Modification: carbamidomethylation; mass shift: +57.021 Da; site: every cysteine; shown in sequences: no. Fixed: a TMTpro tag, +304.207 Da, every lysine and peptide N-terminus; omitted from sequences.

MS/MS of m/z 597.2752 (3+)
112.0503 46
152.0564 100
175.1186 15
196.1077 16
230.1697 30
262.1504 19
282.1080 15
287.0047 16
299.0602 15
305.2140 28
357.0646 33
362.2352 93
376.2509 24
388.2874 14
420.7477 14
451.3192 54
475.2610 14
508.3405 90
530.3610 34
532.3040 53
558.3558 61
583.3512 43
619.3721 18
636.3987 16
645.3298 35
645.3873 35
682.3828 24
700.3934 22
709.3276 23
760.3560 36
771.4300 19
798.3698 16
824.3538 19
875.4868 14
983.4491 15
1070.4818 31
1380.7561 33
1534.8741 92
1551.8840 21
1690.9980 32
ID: GPVSGS[Phospho]PDSM[Oxidation]NVSR
Estimated confidence: near certain, 98%
Modified residues: phosphorylation on S6 and oxidation on M10 | Mass error: -0.0 ppm | Bonds covered: 8 of 13 | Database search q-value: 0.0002 | Organism: Mus musculus | Neutral mass: 1788.804 Da | Residues the ladder does not order: P2-V3, G5-P7, S9-M10, N11-V12
Marked peaks:
112.0503 46 n/a
152.0564 100 n/a
175.1186 15 y1
196.1077 16 n/a
230.1697 30 n/a
262.1504 19 y2
282.1080 15 n/a
287.0047 16 n/a
299.0602 15 n/a
305.2140 28 tag ion
357.0646 33 n/a
362.2352 93 b1
376.2509 24 n/a
388.2874 14 n/a
420.7477 14 n/a
451.3192 54 n/a
475.2610 14 y4
508.3405 90 n/a
530.3610 34 a3
532.3040 53 n/a
558.3558 61 b3
583.3512 43 n/a
619.3721 18 n/a
636.3987 16 n/a
645.3298 35 y6-CH4SO
645.3873 35 b4
682.3828 24 n/a
700.3934 22 n/a
709.3276 23 y6
760.3560 36 y7-CH4SO
771.4300 19 b6-H3PO4
798.3698 16 n/a
824.3538 19 y7
875.4868 14 n/a
983.4491 15 n/a
1070.4818 31 n/a
1380.7561 33 n/a
1534.8741 92 n/a
1551.8840 21 n/a
1690.9980 32 n/a

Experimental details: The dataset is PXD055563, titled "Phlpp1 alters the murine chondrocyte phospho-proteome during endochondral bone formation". The sample analysed here came from Mus musculus. The sample: material: chondrocytes; extract: phosphopeptide enriched (Fe-NTA); fraction: 01. Peptides were produced with trypsin as the protease. Spectrometer: Orbitrap Fusion Lumos.